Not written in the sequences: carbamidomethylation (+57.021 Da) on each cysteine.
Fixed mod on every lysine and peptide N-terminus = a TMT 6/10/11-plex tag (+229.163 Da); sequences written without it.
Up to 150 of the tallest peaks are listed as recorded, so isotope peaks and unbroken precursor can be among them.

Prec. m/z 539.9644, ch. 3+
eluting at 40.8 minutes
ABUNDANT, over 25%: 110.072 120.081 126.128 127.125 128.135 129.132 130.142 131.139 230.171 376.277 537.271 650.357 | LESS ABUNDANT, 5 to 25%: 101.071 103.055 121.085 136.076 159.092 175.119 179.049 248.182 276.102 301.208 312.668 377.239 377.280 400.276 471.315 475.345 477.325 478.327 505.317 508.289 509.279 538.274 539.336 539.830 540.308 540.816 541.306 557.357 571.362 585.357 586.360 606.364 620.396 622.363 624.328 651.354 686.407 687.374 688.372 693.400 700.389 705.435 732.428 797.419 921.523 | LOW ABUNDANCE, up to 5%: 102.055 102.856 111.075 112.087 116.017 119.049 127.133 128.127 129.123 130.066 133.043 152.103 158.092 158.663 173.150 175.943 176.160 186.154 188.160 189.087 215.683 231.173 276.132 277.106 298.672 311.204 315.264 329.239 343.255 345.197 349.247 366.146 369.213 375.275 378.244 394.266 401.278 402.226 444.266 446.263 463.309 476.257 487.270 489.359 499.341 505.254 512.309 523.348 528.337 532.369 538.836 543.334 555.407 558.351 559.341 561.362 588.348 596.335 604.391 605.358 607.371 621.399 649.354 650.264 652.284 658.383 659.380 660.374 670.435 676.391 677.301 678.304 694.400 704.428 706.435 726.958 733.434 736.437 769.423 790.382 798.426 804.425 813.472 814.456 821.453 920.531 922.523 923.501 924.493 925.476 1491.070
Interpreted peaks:
376.277  y1
477.325  y2
606.364  y3
693.400  y4
821.453  y5
377.239  b1
537.271  b2
650.357  b3
797.419  b4
925.476  b5
588.348  y3-H2O
804.425  y5-NH3
402.226  y5-H2O++
476.257  y6-NH3++
349.247  a1
509.279  a2
622.363  a3
769.423  a4
101.071  immonium Q
102.055  immonium E
120.081  immonium F
133.043  immonium C(cam)
230.171  intact tag
126.128  reporter ion
127.125  reporter ion
127.133  reporter ion
128.127  reporter ion
128.135  reporter ion
129.132  reporter ion
130.142  reporter ion
131.139  reporter ion
121.085  immonium F isotope
231.173  intact tag isotope
377.280  y1 isotope
378.244  b1 isotope
478.327  y2 isotope
538.274  b2 isotope
607.371  y3 isotope
651.354  b3 isotope
694.400  y4 isotope
798.426  b4 isotope
First choice: FCLFQSETK (confidence 0.99)
PTMs: only the fixed ones; Chemical formula: C68[13C]8H118N14[15N]2O20S; Precursor error: +4.7 ppm; Source protein: Lactotransferrin (LTF, P02788); Position in protein: 650-658; Order not shown by the fragments: none

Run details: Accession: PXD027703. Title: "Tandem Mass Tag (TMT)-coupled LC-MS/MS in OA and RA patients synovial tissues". In terms of species, the sample is from Homo sapiens. Experimental condition: run type: fraction series; material: synovial tissue; mixed groups: rheumatoid arthritis pools and osteoarthritis pools; extract: high pH reversed-phase peptide fraction. The proteins underwent trypsin digestion. MS instrument: Q Exactive | fragmentation: HCD.